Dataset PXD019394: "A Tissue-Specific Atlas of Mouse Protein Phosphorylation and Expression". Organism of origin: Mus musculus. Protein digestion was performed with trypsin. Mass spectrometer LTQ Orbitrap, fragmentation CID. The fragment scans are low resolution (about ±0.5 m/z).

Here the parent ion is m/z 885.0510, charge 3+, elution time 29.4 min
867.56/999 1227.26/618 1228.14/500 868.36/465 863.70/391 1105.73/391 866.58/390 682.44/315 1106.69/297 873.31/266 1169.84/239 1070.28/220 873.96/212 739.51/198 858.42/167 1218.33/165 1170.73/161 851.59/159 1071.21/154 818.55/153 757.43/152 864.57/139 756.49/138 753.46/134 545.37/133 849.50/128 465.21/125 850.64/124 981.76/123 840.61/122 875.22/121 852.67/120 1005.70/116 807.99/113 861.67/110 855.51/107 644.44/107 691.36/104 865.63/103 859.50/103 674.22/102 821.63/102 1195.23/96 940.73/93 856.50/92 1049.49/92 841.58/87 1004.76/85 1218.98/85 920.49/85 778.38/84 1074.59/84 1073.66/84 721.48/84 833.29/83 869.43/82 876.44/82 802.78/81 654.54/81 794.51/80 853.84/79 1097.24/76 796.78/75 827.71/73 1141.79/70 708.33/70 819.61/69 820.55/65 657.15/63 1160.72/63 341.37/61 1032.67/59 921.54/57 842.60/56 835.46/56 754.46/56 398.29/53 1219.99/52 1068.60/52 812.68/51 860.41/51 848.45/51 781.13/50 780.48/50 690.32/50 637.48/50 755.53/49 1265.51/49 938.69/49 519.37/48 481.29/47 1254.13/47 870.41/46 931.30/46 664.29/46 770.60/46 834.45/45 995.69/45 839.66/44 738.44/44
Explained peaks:
mz,ion
519.37,y4
691.36,y6
863.70,y8
920.49,y9
1049.49,y10
1265.51,y12
940.73,y17++
1105.73,y20++
1141.79,y21++
1227.26,y23++
861.67,y24+++
738.44,b14++
867.56,b16++
981.76,b19++
1254.13,b24++
802.78,b15++ or y15++
864.57,y8 isotope
Leading candidate: AQDGAAMEM(ox)Q(deam)PLKSEEGGDGDEKDK 55% / AQDGAAMEM(ox)QPLKSEEGGDGDEKDK via the M+1 peak 15% / AQDGAAM(ox)EMQ(deam)PLKSEEGGDGDEKDK 10%
Species: Mus musculus | Measured neutral mass: 2652.131 Da